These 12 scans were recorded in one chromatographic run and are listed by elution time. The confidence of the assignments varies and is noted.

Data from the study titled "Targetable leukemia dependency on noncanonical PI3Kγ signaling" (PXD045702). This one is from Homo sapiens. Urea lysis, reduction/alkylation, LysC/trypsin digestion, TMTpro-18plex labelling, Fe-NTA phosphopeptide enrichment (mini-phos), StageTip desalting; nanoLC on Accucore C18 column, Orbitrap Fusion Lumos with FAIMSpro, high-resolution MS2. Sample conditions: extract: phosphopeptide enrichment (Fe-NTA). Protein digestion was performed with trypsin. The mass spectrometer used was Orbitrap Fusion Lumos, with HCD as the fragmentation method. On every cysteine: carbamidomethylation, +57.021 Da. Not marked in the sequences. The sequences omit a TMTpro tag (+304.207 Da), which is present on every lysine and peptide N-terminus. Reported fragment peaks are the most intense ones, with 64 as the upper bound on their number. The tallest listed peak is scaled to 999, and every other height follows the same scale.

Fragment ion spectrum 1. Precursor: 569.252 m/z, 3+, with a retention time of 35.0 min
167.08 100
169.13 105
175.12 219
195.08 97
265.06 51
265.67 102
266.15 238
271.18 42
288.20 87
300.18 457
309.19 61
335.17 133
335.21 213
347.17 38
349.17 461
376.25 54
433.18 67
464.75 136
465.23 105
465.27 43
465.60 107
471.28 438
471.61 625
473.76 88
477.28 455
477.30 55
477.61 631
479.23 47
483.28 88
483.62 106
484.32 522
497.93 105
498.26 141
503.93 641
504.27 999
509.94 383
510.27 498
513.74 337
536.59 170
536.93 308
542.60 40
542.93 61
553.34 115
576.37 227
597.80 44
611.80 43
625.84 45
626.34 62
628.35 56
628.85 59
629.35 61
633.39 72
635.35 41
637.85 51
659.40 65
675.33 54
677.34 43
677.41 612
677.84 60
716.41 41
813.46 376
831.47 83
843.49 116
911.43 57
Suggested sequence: S(+79.97)RS(+79.97)PYS(+79.97)PVLR (confidence 0.70)
Marked peaks: 175.12 = y1, 265.67 = b2-H3PO4++, 271.18 = y2-NH3, 288.20 = y2, 349.17 = b3-H3PO4++, 479.23 = b5-H3PO4++, 484.32 = y4, 536.59 = parent-H3PO4+++, 536.93 = parent-H3PO4+++ isotope, 553.34 = y5-H3PO4, 716.41 = y6-H3PO4, 813.46 = y7-H3PO4, 911.43 = y7

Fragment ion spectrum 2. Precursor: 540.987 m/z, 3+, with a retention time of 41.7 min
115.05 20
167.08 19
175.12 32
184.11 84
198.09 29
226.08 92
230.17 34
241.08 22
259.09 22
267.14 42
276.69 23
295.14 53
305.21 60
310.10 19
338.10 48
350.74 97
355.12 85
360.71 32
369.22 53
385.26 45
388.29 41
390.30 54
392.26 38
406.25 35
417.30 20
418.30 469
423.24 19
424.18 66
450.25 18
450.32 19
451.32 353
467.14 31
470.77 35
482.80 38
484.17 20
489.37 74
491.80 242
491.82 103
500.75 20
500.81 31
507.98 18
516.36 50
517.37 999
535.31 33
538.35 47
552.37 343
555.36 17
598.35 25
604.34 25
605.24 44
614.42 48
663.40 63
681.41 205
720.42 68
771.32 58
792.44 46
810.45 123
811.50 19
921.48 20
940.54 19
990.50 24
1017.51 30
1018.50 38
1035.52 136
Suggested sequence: LVPS(-18.01)QEETK (confidence 0.90)
PTMs: dehydration on S4
Explained intensity: 62%
Marked peaks: 167.08 = internal PS(-18.01), 198.09 = internal S(-18.01)Q, 241.08 = internal EE-H2O, 259.09 = internal EE, 276.69 = y2++, 295.14 = internal PS(-18.01)Q, 305.21 = tag ion, 390.30 = a1, 418.30 = b1, 424.18 = internal PS(-18.01)QE, 451.32 = y1, 489.37 = a2, 517.37 = b2, 535.31 = parent-NH3+++, 552.37 = y2, 614.42 = b3, 663.40 = y3-H2O, 681.41 = y3, 792.44 = y4-H2O, 810.45 = y4, 811.50 = b5, 921.48 = y5-NH3, 940.54 = b6, 990.50 = y6-NH3

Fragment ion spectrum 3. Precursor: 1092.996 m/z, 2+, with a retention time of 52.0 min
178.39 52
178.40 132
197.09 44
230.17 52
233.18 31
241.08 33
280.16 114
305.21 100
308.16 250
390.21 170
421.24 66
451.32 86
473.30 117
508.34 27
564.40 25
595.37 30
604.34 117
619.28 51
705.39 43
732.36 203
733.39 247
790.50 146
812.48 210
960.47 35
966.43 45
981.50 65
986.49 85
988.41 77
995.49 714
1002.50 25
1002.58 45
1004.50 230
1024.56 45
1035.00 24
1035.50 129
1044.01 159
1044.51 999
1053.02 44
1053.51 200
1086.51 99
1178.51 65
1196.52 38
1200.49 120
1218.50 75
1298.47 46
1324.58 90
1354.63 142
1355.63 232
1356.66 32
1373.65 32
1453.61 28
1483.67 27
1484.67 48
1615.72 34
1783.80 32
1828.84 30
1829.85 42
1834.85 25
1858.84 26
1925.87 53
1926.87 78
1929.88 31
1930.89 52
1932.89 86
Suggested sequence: PAMEPGNGS(+79.97)LDLGGDSAGR (confidence 0.90)
PTMs: phosphorylation on S9
Explained intensity: 26%
Marked peaks: 305.21 = tag ion, 390.21 = y4, 473.30 = b2, 604.34 = b3, 619.28 = y7, 705.39 = a4, 732.36 = y8, 733.39 = b4, 960.47 = y10, 1044.01 = parent-H3PO4++, 1086.51 = y12-H3PO4, 1354.63 = y15-H3PO4, 1355.63 = y15-H3PO4 isotope, 1483.67 = y16-H3PO4, 1484.67 = y16-H3PO4 isotope

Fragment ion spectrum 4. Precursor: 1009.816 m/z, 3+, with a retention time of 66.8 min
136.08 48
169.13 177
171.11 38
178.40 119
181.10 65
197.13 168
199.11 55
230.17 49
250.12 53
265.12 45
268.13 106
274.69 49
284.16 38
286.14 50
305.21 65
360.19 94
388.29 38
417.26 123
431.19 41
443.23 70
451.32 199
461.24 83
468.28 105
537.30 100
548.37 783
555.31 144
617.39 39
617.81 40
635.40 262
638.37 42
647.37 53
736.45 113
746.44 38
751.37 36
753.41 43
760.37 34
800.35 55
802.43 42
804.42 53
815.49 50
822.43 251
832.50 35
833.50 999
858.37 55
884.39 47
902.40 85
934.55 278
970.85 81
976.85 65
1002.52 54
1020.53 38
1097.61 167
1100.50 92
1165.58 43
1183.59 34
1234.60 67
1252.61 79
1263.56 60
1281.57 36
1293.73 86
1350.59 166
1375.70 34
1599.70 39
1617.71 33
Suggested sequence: YSPTS(+79.97)PTYS(+79.97)PTSPVYTPTSPK at M+1 (confidence 0.85); YSPTS(+79.97)PTYSPTS(+79.97)PVYTPTSPK at M+1 (confidence 0.10)
The site of the modification is ambiguous.
PTMs: phosphorylation on S5 and phosphorylation on S9
Explained intensity: 81%
Marked peaks (top candidate): 136.08 = imm Y, 169.13 = internal PV-CO, 171.11 = internal PT-CO, 181.10 = internal PT-H2O, 197.13 = internal PV, 199.11 = internal PT, 265.12 = internal TY, 268.13 = internal SPT-H2O, 274.69 = y2++, 284.16 = internal SPV, 286.14 = internal SPT, 305.21 = tag ion, 360.19 = internal PVY, 417.26 = y5++, 451.32 = y1, 461.24 = internal PVYT, 468.28 = b1, 537.30 = b2-H2O, 548.37 = y2, 555.31 = b2, 617.39 = y3-H2O, 635.40 = y3, 638.37 = y9-H2O++, 647.37 = y9++, 736.45 = y4, 753.41 = b4, 815.49 = y5-H2O, 822.43 = b5-H3PO4, 833.50 = y5, 902.40 = b5-H2O, 934.55 = y6, 1020.53 = b7-H3PO4, 1097.61 = y7, 1100.50 = b7-H2O, 1183.59 = b8-H3PO4, 1263.56 = b8-H2O, 1281.57 = b8, 1293.73 = y9, 1350.59 = b9-H3PO4

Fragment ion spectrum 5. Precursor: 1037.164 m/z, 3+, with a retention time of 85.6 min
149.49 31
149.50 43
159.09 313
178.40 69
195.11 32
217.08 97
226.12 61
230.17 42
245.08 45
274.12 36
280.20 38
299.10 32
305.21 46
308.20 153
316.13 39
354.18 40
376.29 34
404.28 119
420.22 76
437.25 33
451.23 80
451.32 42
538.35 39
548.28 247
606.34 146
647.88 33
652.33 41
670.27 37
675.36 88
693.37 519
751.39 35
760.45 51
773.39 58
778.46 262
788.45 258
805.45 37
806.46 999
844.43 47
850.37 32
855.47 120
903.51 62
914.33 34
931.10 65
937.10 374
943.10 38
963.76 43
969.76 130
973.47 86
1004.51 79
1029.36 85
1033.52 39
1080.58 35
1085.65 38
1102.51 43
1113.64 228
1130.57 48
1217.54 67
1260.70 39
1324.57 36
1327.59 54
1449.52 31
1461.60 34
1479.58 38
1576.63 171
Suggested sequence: VSDSIPPLPPPQQPQAEEDEDDWES (confidence 0.90)
PTMs: only the fixed ones
Explained intensity: 63%
Marked peaks: 159.09 = imm W, 195.11 = internal PP, 217.08 = y2-H2O, 226.12 = internal PQ, 245.08 = internal ED, 305.21 = tag ion, 308.20 = internal IPP, 316.13 = internal WE, 354.18 = internal PQQ, 376.29 = a1, 404.28 = b1, 420.22 = internal PPPQ, 451.23 = internal PPQQ, 548.28 = internal PPPQQ, 606.34 = b3, 670.27 = internal PQAEED, 675.36 = b4-H2O, 693.37 = b4, 778.46 = a5, 788.45 = b5-H2O, 806.46 = b5, 903.51 = b6, 1085.65 = a8, 1113.64 = b8, 1449.52 = y12

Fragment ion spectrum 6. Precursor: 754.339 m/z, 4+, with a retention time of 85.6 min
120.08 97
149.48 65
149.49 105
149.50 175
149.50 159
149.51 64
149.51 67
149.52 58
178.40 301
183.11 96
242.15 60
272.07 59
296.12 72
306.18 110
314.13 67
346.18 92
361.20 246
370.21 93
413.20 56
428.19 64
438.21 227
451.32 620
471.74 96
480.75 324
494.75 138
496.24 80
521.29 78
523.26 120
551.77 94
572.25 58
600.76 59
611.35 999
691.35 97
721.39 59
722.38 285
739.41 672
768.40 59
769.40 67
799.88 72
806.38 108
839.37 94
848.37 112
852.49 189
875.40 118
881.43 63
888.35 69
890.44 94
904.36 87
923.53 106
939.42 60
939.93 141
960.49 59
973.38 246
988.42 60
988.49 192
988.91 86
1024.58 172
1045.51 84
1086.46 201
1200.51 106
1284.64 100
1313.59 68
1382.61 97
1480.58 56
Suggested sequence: SES(+79.97)TDS(+79.97)LGGLS(+79.97)PSEVTAIQCK (confidence 0.60); SEST(+79.97)DS(+79.97)LGGLS(+79.97)PSEVTAIQCK (confidence 0.20); SES(+79.97)TDS(+79.97)LGGLSPS(+79.97)EVTAIQCK (confidence 0.05)
The site of the modification is ambiguous.
Marked peaks (top candidate): 242.15 = internal IQ, 296.12 = internal PSE-H2O, 306.18 = y2++, 314.13 = internal PSE, 370.21 = y3++, 413.20 = internal PSEV, 451.32 = y1, 521.29 = b2, 611.35 = y2, 691.35 = b4-H3PO4, 721.39 = y3-H2O, 722.38 = y3-NH3, 739.41 = y3, 806.38 = b5-H3PO4, 852.49 = y4, 904.36 = b5, 923.53 = y5, 973.38 = b6-H3PO4, 1024.58 = y6, 1086.46 = b7-H3PO4, 1200.51 = b9-H3PO4, 1313.59 = b10-H3PO4, 1480.58 = b11-H3PO4

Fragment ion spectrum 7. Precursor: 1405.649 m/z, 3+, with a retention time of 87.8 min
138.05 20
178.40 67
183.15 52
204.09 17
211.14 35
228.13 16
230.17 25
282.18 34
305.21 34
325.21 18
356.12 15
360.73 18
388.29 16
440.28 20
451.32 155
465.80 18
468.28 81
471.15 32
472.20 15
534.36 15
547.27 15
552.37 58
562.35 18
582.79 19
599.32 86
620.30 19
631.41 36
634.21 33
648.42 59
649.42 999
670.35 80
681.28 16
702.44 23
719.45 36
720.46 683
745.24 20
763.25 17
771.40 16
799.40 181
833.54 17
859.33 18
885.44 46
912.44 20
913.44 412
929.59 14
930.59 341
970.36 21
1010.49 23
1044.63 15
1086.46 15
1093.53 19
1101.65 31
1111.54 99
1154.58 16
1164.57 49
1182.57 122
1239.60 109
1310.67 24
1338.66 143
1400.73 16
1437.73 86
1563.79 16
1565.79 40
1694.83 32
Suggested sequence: YMAENPTAGVVQEEEEDNLEYDS(+79.97)DGNPIAPTK at M+1 (confidence 0.95)
PTMs: phosphorylation on S23
Explained intensity: 89%
Marked peaks: 183.15 = internal PI-CO, 211.14 = internal PI, 228.13 = internal VQ, 282.18 = internal PIA, 305.21 = tag ion, 325.21 = y3++, 360.73 = y4++, 440.28 = a1, 451.32 = y1, 465.80 = y6++, 468.28 = b1, 472.20 = internal EDNL, 534.36 = y2-H2O, 552.37 = y2, 599.32 = b2, 631.41 = y3-H2O, 649.42 = y3, 670.35 = b3, 702.44 = y4-H2O, 720.46 = y4, 771.40 = a4, 799.40 = b4, 833.54 = y5, 885.44 = a5, 913.44 = b5, 930.59 = y6, 1010.49 = b6, 1044.63 = y7, 1093.53 = b7-H2O, 1101.65 = y8, 1111.54 = b7, 1154.58 = a8, 1164.57 = b8-H2O, 1182.57 = b8, 1239.60 = b9, 1310.67 = a10, 1338.66 = b10, 1400.73 = y11-H3PO4, 1437.73 = b11, 1563.79 = y12-H3PO4, 1565.79 = b12, 1694.83 = b13

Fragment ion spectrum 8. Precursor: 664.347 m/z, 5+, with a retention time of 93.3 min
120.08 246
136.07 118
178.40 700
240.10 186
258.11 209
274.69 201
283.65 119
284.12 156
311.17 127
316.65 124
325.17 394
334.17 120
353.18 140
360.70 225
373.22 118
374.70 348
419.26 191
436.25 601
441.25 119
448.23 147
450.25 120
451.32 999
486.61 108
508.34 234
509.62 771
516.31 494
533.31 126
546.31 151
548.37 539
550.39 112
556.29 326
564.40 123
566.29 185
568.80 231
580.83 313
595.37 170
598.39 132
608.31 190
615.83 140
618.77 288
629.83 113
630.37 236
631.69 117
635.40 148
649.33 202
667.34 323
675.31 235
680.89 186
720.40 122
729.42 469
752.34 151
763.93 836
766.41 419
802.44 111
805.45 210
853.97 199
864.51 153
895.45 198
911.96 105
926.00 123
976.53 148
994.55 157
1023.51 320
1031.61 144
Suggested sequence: NM(+15.99)TVEQLLTGSPTS(+79.97)PTVEPEKPTR at M+1 (confidence 0.95)
PTMs: oxidation on M2 and phosphorylation on S14
Explained intensity: 32%
Marked peaks: 373.22 = y3, 419.26 = b1, 486.61 = y10+++, 516.31 = y6++, 566.29 = b2, 580.83 = y7++, 608.31 = y13+++, 630.37 = y8++, 649.33 = b3-H2O, 667.34 = b3, 680.89 = y9++, 729.42 = y10++, 763.93 = y11-H3PO4++, 766.41 = b4, 895.45 = b5, 911.96 = y13++, 1023.51 = b6, 1031.61 = y6

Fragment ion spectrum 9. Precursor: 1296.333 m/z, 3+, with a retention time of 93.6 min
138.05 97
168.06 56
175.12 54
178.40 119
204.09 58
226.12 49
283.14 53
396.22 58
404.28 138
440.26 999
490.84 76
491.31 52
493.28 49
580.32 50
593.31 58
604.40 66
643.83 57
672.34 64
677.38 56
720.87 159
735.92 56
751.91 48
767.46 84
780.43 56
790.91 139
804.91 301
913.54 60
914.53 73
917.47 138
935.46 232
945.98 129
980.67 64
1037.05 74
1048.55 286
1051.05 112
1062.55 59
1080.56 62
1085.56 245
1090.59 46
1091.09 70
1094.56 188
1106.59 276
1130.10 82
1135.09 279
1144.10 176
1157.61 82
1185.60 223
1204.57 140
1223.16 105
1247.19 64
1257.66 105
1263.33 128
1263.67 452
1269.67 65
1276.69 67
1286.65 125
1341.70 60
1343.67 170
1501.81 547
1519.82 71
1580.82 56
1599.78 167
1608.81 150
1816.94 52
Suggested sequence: VSGEEELHTGPPAPQGPLSVPQGLPTQSLAS(+79.97)PPAR at M+1 (confidence 0.95)
PTMs: phosphorylation on S31
Explained intensity: 81%
Marked peaks: 175.12 = y1, 226.12 = internal PQ, 283.14 = internal PQG, 396.22 = internal QGPL, 404.28 = b1, 440.26 = y4, 491.31 = b2, 493.28 = internal PQGPL, 580.32 = y6-H3PO4, 593.31 = b8++, 643.83 = b9++, 672.34 = b10++, 677.38 = b4, 720.87 = b11++, 780.43 = y8-H3PO4, 804.91 = b13++, 917.47 = b15++, 935.46 = b6, 945.98 = b16++, 1048.55 = b7, 1051.05 = b18++, 1085.56 = b19-H2O++, 1090.59 = y22-H3PO4++, 1091.09 = y22-H3PO4++ isotope, 1094.56 = b19++, 1106.59 = y11-H3PO4, 1135.09 = b20-H2O++, 1144.10 = b20++, 1157.61 = a8, 1185.60 = b8, 1204.57 = y11, 1223.16 = y25-H3PO4++, 1263.33 = parent-H3PO4+++, 1263.67 = parent-H3PO4+++ isotope, 1276.69 = y13-H3PO4, 1286.65 = b9, 1341.70 = b24++, 1343.67 = b10, 1501.81 = y15-H3PO4, 1580.82 = a13, 1599.78 = y15, 1608.81 = b13

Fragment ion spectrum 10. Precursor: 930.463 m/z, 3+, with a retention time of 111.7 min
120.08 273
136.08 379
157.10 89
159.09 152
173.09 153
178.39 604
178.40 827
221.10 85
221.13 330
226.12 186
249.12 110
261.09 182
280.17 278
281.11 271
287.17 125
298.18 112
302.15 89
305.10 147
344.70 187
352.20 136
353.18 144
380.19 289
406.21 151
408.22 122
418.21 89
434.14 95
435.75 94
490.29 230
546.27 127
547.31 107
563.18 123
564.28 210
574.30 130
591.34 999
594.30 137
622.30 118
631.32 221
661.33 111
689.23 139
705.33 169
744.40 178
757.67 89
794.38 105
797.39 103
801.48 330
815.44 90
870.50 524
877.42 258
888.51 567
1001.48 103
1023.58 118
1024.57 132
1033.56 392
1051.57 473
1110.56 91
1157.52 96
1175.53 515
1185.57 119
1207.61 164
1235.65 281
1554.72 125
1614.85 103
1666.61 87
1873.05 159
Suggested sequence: GGATPLSYPSPGPQPPGPSWTATFD (confidence 0.90)
PTMs: only the fixed ones
Explained intensity: 56%
Marked peaks: 120.08 = imm F, 136.08 = imm Y, 159.09 = imm W, 173.09 = internal AT, 221.13 = internal TF-CO, 226.12 = internal PQ, 249.12 = internal TF, 280.17 = internal PLS-H2O, 281.11 = y2, 298.18 = internal PLS, 380.19 = internal PGPQ, 490.29 = b3, 564.28 = internal PSPGPQ, 574.30 = internal PGPQPP, 591.34 = b4, 622.30 = internal PPGPSW, 801.48 = b6, 870.50 = b7-H2O, 888.51 = b7, 1023.58 = a8, 1033.56 = b8-H2O, 1051.57 = b8, 1157.52 = y11-H2O, 1175.53 = y11, 1235.65 = b10, 1554.72 = y15, 1614.85 = b14

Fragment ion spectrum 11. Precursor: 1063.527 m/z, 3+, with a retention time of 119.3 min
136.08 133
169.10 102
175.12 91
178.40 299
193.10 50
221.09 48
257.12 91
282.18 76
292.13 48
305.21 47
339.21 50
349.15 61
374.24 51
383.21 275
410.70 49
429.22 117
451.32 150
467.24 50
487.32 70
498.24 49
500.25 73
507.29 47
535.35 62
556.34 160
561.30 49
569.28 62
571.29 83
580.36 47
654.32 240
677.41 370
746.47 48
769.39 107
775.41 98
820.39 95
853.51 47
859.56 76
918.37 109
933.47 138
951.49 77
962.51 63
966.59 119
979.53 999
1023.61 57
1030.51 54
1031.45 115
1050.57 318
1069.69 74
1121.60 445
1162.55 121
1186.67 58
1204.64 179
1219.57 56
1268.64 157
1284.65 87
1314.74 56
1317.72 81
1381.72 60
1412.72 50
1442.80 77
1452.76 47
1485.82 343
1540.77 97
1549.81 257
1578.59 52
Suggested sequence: S(+79.97)LS(+79.97)PSLLGYQQPALM(+15.99)AAPLSLADAHR at M+1 (confidence 0.99)
PTMs: phosphorylation on S1, phosphorylation on S3 and oxidation on M15
Explained intensity: 71%
Marked peaks: 136.08 = imm Y, 169.10 = internal PA, 175.12 = y1, 193.10 = internal GY-CO, 221.09 = internal GY, 257.12 = internal QQ, 282.18 = internal PAL, 292.13 = internal YQ, 305.21 = tag ion, 349.15 = internal GYQ, 383.21 = y3, 429.22 = internal PALM(+15.99), 487.32 = b2-H3PO4, 498.24 = y4, 500.25 = internal PALM(+15.99)A, 561.30 = y11++, 569.28 = y5, 571.29 = internal PALM(+15.99)AA, 654.32 = b3-H3PO4, 769.39 = y7, 775.41 = y15++, 918.37 = b5-H2O, 951.49 = b6-H3PO4, 962.51 = y9-NH3, 979.53 = y9, 1031.45 = b6-H2O, 1050.57 = y10, 1121.60 = y11, 1162.55 = b7, 1204.64 = y12-CH4SO, 1219.57 = b8, 1268.64 = y12, 1284.65 = b9-H3PO4, 1317.72 = y13-CH4SO, 1381.72 = y13, 1412.72 = b10-H3PO4, 1452.76 = y14, 1485.82 = y15-CH4SO, 1540.77 = b11-H3PO4, 1549.81 = y15

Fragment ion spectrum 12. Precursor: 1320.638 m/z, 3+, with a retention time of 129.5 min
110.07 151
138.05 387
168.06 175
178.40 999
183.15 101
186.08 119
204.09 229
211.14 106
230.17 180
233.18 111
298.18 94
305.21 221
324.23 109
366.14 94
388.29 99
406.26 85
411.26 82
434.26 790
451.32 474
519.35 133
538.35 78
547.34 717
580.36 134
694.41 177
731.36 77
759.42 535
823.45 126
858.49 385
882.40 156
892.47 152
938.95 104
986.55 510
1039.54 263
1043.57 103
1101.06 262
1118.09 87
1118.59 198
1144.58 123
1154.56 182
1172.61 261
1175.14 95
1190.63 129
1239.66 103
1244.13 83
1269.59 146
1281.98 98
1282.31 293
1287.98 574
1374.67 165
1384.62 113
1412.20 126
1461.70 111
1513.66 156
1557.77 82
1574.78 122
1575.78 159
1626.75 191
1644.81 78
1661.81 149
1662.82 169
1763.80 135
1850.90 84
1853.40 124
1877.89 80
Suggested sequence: ELPDVQGESDSISPLLLHLEDDDFS(+79.97)ENEK at M+1 (confidence 0.99)
PTMs: phosphorylation on S25
Explained intensity: 63%
Marked peaks: 110.07 = imm H, 183.15 = internal LP-CO, 211.14 = internal LP, 298.18 = internal ISP, 305.21 = tag ion, 324.23 = internal PLL, 406.26 = a1, 411.26 = internal ISPL, 434.26 = b1, 451.32 = y1, 519.35 = a2, 547.34 = b2, 580.36 = y2, 694.41 = y3, 759.42 = b4, 823.45 = y4, 858.49 = b5, 882.40 = y12-H3PO4++, 892.47 = y5-H3PO4, 938.95 = y13-H3PO4++, 986.55 = b6, 1039.54 = y6-H3PO4, 1043.57 = b7, 1118.09 = b18++, 1118.59 = b18++ isotope, 1154.56 = y7-H3PO4, 1172.61 = b8, 1244.13 = y19-H3PO4++, 1269.59 = y8-H3PO4, 1374.67 = b10, 1384.62 = y9-H3PO4, 1461.70 = b11, 1513.66 = y10-H3PO4, 1574.78 = b12, 1575.78 = b12 isotope, 1626.75 = y11-H3PO4, 1661.81 = b13, 1662.82 = b13 isotope, 1763.80 = y12-H3PO4